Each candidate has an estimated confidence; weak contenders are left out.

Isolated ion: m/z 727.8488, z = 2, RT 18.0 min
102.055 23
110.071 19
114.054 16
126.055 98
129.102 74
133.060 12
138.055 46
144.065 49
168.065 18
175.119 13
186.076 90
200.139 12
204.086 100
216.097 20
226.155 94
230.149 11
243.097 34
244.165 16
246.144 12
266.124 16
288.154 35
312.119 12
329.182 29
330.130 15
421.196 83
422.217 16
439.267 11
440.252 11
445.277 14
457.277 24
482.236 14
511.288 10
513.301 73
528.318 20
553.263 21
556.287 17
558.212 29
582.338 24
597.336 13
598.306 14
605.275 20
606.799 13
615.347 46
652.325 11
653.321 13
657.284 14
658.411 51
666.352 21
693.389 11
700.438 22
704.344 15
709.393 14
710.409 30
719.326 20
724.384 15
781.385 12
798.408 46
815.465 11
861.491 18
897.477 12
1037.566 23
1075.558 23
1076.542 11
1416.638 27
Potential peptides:
1. [Acetyl]-AESNNVSEHKALN: very high, 99%
Formula: C59H95N19O24; Calculated monoisotopic mass: 1453.6797 Da; Mass error: +2.3 ppm; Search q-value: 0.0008; From protein: Facilitated trehalose transporter Tret1-like (LOC103509582, A0A1S3D1U6); Protein positions: 2-14; Taxon: Diaphorina citri
Peak assignments:
102.055 23 imm E
110.071 19 imm H
114.054 16 b1+
126.055 98 n/a
129.102 74 n/a
133.060 12 y1+
138.055 46 n/a
144.065 49 n/a
168.065 18 n/a
175.119 13 n/a
186.076 90 n/a
200.139 12 n/a
204.086 100 n/a
216.097 20 n/a
226.155 94 n/a
230.149 11 n/a
243.097 34 b2+
244.165 16 n/a
246.144 12 y2+
266.124 16 n/a
288.154 35 n/a
312.119 12 b3-H2O+
329.182 29 n/a
330.130 15 b3+
421.196 83 n/a
422.217 16 n/a
439.267 11 n/a
440.252 11 n/a
445.277 14 y4+
457.277 24 n/a
482.236 14 n/a
511.288 10 n/a
513.301 73 n/a
528.318 20 n/a
553.263 21 n/a
556.287 17 n/a
558.212 29 b5+
582.338 24 y5+
597.336 13 n/a
598.306 14 n/a
605.275 20 b11++
606.799 13 y11++
615.347 46 n/a
652.325 11 n/a
653.321 13 n/a
657.284 14 b6+
658.411 51 n/a
666.352 21 n/a
693.389 11 n/a
700.438 22 n/a
704.344 15 n/a
709.393 14 n/a
710.409 30 n/a
719.326 20 p-NH3++
724.384 15 n/a
781.385 12 y7-NH3+
798.408 46 y7+
815.465 11 n/a
861.491 18 n/a
897.477 12 y8+
1037.566 23 n/a
1075.558 23 n/a
1076.542 11 n/a
1416.638 27 n/a

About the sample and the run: The analysed material came from Diaphorina citri. No enzymatic digestion preceded the measurement of these peptides. Acquired on Orbitrap Fusion Lumos.